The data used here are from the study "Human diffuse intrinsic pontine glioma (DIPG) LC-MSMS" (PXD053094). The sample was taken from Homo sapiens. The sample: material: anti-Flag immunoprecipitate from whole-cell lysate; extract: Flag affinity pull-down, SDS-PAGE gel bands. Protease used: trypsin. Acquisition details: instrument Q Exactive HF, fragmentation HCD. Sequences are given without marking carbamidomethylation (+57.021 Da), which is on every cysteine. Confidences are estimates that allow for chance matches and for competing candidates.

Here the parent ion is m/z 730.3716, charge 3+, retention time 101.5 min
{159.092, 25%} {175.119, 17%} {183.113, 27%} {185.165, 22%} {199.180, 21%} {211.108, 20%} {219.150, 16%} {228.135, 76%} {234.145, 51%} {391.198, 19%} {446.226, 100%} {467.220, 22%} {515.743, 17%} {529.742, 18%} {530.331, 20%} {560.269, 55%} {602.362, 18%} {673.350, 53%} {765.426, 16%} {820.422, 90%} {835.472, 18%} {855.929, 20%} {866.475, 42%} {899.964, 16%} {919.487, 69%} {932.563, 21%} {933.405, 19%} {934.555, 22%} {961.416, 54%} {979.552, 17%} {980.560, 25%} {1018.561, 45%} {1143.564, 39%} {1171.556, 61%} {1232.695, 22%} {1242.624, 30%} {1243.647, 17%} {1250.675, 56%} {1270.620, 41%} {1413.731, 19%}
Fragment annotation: -
Possible peptides: unassigned
Observed mass: 2188.093 Da